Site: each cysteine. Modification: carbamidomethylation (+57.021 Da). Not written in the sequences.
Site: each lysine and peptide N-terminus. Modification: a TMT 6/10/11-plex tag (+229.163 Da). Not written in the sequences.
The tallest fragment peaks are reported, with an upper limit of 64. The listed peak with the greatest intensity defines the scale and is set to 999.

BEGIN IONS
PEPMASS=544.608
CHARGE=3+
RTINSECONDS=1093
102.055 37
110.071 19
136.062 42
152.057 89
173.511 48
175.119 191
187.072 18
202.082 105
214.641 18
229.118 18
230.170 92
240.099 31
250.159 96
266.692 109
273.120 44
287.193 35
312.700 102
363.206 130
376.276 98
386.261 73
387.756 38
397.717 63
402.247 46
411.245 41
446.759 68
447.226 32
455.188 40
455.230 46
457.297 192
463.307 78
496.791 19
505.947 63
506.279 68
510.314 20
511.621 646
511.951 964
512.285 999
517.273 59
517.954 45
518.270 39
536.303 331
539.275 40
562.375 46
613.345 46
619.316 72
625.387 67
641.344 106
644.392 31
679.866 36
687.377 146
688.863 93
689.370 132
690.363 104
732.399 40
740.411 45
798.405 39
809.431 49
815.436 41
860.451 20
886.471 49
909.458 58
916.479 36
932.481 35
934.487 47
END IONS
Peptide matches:
1) GVAPADS[Phospho]PEAPRR | 99%
Molecular formula: C63[13C]4H112N20[15N]O24P | Calculated mass: 1630.8031 Da | Bond coverage: 9 of 12 | Taxon: Homo sapiens | Precursor neutral mass: 1630.802 Da | Residues whose order the peaks leave open: P4-A5, P8-E9, P11-R12
Fragment matches:
102.055: imm E
175.119: y1
214.641: y3++
230.170: cleaved tag
250.159: y4++
287.193: b1
363.206: y6++
386.261: b2
397.717: y7-H3PO4++
411.245: y3-NH3
455.230: y8-H3PO4++
457.297: b3
511.951: prec-H3PO4+++
512.285: prec-H3PO4+++ M+1
539.275: y10-H3PO4++
625.387: b5
740.411: b6
809.431: b7-H3PO4
909.458: y8-H3PO4

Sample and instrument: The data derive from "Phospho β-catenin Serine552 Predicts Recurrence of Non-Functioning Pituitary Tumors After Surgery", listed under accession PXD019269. Organism of origin: Homo sapiens. Phosphoproteomic comparison of non-functioning pituitary neuroendocrine tumours grouped as non-invasive/non-recurrent, invasive and recurrent, aiming to find phosphorylation markers of recurrence after surgery. Tumour lysates were pooled per subgroup, TMT 4-plex labelled, combined, fractionated into 12 fractions and each fraction run in duplicate. Experimental condition: material: pituitary tumour tissue; clinical group: non-functioning pituitary tumour; extract: TiO2 phosphopeptide enrichment; tmt channels: non-invasive/non-recurrent (126), invasive (127, 129), recurrent (130); fraction: bRPLC fraction 6. Digestion of the proteins employed trypsin. Tandem mass spectra were obtained on LTQ Orbitrap by means of HCD fragmentation.